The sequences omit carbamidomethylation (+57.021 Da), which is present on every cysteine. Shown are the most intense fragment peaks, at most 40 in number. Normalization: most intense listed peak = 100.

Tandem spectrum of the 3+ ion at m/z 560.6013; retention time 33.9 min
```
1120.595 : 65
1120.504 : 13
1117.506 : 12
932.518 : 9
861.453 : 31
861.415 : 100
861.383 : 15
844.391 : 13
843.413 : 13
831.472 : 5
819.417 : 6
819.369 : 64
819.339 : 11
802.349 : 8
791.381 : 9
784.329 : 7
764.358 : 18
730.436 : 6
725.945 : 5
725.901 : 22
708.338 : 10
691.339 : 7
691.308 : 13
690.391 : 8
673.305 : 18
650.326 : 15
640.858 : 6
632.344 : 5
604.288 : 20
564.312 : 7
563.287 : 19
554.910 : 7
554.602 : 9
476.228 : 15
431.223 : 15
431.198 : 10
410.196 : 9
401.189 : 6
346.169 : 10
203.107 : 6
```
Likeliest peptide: GRFDQSQPNSPYQR
Conf.: 99%
PTMs: none | Formula: C71H106N24O24 | Theoretical neutral mass: 1678.7812 Da | Precursor mass error: +0.5 ppm | Matched intensity: 58% | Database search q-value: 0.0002 | Protein match: Uncharacterized protein (D915_004411, A0A4E0RTF4) | Protein positions: 248-261 | Organism: Fasciola hepatica | Neutral mass: 1678.782 Da | Order not shown by the fragments: G1-D4, P11-R14
Peak identities:
b7-H2O^2+ 401.19
b7^2+ 410.20
y7^2+ 431.22
b4 476.23
precursor-H2O^3+ 554.60
y4 563.29
b5 604.29
y5 650.33
b6-H2O 673.31
b6 691.31
y6 764.36
a7 791.38
b7-NH3 802.35
b7 819.37
y7-H2O 843.41
y7-NH3 844.39
y7 861.42
b10 1117.51

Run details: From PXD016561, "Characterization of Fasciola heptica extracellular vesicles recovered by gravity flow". The sample analysed here came from Fasciola hepatica. Conditions of this sample: material: extracellular vesicles from excretory-secretory products; time: adult stage, 5 h culture; extract: gravity flow dialysis isolation. Cleaved with trypsin.